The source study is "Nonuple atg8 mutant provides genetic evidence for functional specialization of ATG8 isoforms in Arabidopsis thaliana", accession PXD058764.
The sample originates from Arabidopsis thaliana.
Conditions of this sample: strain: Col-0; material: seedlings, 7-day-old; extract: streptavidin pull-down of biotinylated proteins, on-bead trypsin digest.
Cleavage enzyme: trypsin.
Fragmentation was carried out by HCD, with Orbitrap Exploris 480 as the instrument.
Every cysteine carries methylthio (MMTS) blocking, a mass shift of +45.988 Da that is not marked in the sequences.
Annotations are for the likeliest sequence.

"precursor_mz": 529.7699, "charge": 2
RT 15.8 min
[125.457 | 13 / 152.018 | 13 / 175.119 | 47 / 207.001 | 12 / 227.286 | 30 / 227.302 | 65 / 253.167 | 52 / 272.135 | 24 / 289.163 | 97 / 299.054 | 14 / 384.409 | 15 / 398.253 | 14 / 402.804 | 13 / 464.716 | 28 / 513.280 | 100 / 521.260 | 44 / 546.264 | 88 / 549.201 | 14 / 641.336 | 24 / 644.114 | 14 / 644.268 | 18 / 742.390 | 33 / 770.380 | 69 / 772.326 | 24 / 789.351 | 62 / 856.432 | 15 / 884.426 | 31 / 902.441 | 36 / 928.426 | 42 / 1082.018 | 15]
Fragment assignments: 175.119 y1; 253.167 b2-NH3; 272.135 y2-NH3; 289.163 y2; 398.253 b3; 464.716 y7-NH3^2+; 513.280 b4; 521.260 precursor-NH3^2+; 546.264 y4; 641.336 b5; 644.268 y5-NH3; 742.390 a6; 770.380 b6; 772.326 y6-NH3; 789.351 y6; 856.432 a7; 884.426 b7; 928.426 y7-NH3
ID: IRQDQENR (secure, 99%)
Modified residues: none; Chemical formula: C41H71N17O16; Calculated mass: 1057.5265 Da; Error: -1.2 ppm; Bonds covered: 6 of 7; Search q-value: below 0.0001; Stretches of unproven order: I1-R2